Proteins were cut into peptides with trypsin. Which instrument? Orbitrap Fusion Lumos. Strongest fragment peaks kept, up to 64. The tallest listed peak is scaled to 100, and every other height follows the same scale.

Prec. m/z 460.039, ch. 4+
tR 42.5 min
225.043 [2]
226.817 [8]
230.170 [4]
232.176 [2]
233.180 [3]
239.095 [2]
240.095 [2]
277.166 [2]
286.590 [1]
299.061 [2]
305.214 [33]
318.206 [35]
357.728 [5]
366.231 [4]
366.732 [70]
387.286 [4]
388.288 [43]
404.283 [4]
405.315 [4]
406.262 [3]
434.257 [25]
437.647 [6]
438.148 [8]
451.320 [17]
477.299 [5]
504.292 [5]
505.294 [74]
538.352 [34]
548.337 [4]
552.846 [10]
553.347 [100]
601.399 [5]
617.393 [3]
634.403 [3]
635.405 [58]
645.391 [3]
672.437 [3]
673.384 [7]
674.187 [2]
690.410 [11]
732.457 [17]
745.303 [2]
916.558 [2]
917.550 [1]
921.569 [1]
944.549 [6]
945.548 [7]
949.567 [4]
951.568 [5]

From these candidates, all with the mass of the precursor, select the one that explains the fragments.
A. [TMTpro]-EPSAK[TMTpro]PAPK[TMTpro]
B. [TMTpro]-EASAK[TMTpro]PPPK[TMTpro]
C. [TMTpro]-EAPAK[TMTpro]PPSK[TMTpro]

Answer: C, [TMTpro]-EAPAK[TMTpro]PPSK[TMTpro]. b and y ions matched to peaks: 3 for A, 5 for B and 10 for C.

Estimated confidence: confident, 99%
Fragment annotation:
451.320,y1 +K[TMTpro]
538.352,y2 +S
635.405,y3 +P
318.206,y3(2+)
732.457,y4 +P
366.732,y4(2+)
434.257,b1 +[TMTpro]-E
505.294,b2 +A
673.384,b4 +PA
553.347,b5(2+) +K[TMTpro]
617.393,y3-H2O
357.728,y4-H2O(2+)
406.262,a1
477.299,a2
645.391,a4
601.399,internal PAK[TMTpro]
672.437,internal APAK[TMTpro]
305.214,intact tag